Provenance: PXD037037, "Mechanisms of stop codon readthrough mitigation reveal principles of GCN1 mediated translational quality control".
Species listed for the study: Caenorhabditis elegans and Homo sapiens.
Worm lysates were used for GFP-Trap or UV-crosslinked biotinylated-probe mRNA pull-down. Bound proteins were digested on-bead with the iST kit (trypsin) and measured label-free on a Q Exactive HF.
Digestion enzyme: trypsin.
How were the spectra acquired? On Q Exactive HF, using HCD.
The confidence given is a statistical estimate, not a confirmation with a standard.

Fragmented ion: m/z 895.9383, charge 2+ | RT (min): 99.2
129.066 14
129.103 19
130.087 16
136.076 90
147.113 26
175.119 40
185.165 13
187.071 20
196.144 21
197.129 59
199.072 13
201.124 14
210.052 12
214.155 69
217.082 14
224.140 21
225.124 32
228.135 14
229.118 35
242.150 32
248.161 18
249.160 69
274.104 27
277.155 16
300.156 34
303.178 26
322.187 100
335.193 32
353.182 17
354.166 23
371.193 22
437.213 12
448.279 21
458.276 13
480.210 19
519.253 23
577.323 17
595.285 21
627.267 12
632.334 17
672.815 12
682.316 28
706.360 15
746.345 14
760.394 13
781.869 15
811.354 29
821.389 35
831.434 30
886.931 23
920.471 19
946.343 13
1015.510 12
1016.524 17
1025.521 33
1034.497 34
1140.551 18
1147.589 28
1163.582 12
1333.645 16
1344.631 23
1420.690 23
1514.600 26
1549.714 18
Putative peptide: QLESGELNVDEELSTK
ID confidence: 99%
Modified residues: none | Calculated monoisotopic mass: 1789.8582 Da | Precursor error: +2.2 ppm | Explained intensity: 40% | Protein's organism: Caenorhabditis elegans | Observed mass: 1789.862 Da | Order not shown by the fragments: Q1-L2, G5-E6
What each peak is: 214.155 a2, 821.389 y7, 300.156 GEL internal, 1034.497 y9, 242.150 b2, 335.193 y3, 225.124 b2-NH3, 1147.589 y10, 274.104 ESG internal, 147.113 y1, 886.931 precursor-H2O++, 1420.690 y13, 354.166 b3-NH3, 371.193 b3, 224.140 b2-H2O, 448.279 y4, 129.103 y1-H2O, 920.471 y8, 1549.714 y14, 248.161 y2, 577.323 y5, 353.182 b3-H2O, 1333.645 y12, 130.087 y1-NH3, 706.360 y6, 627.267 b6-NH3